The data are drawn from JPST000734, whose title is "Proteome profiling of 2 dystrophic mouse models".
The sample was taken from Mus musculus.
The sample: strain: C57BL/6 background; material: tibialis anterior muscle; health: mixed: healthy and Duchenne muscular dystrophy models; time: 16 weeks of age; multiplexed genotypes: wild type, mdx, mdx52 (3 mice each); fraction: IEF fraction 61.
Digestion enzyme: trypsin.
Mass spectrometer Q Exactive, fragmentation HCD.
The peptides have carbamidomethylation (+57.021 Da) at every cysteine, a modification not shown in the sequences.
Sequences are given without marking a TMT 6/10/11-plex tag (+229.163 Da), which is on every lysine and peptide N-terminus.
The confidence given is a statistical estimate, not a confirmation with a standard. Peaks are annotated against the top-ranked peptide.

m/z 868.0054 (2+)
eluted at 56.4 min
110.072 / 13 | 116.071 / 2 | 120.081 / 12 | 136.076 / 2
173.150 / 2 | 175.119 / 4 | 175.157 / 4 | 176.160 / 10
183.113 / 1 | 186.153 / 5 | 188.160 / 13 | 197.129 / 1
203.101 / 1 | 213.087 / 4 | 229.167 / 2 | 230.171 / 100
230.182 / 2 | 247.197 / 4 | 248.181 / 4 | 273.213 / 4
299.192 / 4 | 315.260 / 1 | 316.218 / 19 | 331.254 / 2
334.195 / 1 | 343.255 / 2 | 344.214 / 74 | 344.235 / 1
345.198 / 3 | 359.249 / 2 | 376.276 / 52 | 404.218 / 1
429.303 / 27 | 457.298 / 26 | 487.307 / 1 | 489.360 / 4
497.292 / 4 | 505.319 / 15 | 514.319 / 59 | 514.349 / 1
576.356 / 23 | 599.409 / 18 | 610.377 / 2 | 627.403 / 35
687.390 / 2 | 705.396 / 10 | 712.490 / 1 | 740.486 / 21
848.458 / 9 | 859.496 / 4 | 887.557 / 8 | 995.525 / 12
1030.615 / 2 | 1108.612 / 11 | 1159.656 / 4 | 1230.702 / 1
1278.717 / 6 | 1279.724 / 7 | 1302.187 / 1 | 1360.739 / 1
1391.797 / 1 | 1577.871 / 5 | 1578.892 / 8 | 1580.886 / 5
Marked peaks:
- y1, 376.28
- y2, 505.32
- y3, 576.36
- y4, 705.40
- y5, 848.46
- y6, 995.53
- y7, 1108.61
- y9, 1278.72
- y10, 1391.80
- b1, 344.21
- b2, 457.30
- b3, 514.32
- b4, 627.40
- b5, 740.49
- b6, 887.56
- b7, 1030.62
- b8, 1159.66
- b9, 1230.70
- y1-NH3, 359.25
- y2-H2O, 487.31
- y4-H2O, 687.39
- b3-NH3, 497.29
- b4-NH3, 610.38
- a1, 316.22
- a2, 429.30
- a4, 599.41
- a5, 712.49
- parent-NH3^2, 859.50
- LFE[+14.0157] internal, 404.22
- imm(F), 120.08
- whole tag, 230.17
- y9 iso1, 1279.72
Match: NIGILFE[+14.0157]EAEK
Estimated probability: 90%
Chemical formula: C74[13C]8H133N15[15N]2O23 | Calculated mass: 1733.9969 Da | Precursor error: -0.4 ppm | Source protein: Laminin subunit beta-1 (Lamb1, P02469) | Protein positions: 1245-1255 | Order not fixed by the main ion series: none